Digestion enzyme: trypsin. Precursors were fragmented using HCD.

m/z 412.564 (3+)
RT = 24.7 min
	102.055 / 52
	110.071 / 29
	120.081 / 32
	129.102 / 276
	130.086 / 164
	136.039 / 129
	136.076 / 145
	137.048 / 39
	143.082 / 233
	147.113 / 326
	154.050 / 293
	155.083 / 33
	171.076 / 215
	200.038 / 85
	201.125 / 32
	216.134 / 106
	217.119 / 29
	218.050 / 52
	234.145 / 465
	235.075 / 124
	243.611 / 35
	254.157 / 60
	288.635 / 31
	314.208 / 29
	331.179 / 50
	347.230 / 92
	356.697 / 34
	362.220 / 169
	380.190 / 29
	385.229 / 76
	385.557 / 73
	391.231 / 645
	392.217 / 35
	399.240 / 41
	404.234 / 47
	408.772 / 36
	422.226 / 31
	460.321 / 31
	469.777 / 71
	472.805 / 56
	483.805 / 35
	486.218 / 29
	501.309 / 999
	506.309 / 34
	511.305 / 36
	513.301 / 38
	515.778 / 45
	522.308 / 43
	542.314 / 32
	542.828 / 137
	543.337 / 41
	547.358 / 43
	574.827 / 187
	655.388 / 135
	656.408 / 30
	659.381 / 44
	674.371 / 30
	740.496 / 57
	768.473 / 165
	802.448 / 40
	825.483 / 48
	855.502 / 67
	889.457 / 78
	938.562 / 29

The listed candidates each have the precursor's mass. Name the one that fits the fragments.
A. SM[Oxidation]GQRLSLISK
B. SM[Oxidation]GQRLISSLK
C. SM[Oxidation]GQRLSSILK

Option A, SM[Oxidation]GQRLSLISK. Series b and y, matched ions: 11 for A, 9 for B and 8 for C.

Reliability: 99%
Peaks accounted for:
147.113  y1
234.145  y2
347.230  y3
460.321  y4
408.772  y7 2+
472.805  y8 2+
501.309  y9 2+
574.827  y10 2+
235.075  b2
288.635  b5 2+
889.457  b8
129.102  y1-H2O
130.086  y1-NH3
216.134  y2-H2O
217.119  y2-NH3
542.828  y10-CH4SO 2+
171.076  b2-CH4SO
391.231  parent-CH4SO 3+
314.208  int LSL